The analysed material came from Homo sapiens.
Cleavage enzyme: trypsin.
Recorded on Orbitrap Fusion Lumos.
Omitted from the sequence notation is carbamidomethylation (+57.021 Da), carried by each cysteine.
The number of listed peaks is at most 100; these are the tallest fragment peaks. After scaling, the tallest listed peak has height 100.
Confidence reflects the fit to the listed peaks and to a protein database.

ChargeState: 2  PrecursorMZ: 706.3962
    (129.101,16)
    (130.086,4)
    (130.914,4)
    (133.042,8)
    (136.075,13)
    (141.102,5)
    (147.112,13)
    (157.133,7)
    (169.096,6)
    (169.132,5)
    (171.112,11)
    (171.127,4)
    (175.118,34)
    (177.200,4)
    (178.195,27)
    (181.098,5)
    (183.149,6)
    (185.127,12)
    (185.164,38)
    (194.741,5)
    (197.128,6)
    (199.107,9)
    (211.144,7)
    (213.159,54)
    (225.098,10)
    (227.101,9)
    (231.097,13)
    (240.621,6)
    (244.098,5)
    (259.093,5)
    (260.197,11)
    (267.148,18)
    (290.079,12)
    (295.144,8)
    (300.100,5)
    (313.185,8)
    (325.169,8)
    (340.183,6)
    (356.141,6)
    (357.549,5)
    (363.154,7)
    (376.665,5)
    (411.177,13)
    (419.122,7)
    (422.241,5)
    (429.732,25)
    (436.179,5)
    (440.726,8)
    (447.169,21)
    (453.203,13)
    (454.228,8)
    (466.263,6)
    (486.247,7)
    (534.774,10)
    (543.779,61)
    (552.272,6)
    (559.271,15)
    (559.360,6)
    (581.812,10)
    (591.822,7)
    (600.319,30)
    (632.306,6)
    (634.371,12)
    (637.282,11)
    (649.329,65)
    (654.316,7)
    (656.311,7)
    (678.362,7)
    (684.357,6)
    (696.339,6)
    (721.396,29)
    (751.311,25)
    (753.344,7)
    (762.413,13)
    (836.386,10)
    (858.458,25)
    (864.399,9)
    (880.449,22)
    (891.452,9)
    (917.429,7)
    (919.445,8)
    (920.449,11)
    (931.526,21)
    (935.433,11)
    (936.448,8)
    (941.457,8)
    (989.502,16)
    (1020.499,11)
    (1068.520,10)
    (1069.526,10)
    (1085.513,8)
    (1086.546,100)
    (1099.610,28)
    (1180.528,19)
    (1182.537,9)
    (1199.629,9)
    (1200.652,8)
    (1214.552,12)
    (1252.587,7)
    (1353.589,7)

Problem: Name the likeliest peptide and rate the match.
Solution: IVLPMHSFAQLR [almost certain]

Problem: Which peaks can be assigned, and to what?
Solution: y9 at 1086.546, y9^2+ at 543.779, b2 at 213.159, a2 at 185.164, y1 at 175.118, y10^2+ at 600.319, y6 at 721.396, y7^2+ at 429.732, y7 at 858.458, y8 at 989.502, y5 at 634.371, y9-H2O^2+ at 534.774, y9-NH3 at 1069.526, y10 at 1199.629, internal AQL at 313.185, y8-H2O^2+ at 486.247
Probable second peptide in the scan: HSWPENLACEELPVYDR [z=3] - b2 at 225.098, b3 at 411.177, y4 at 552.272, y5 at 649.329, b6 at 751.311, y6 at 762.413, b7 at 864.399, y7 at 891.452, b8 at 935.433, y8 at 1020.499, y9 at 1180.528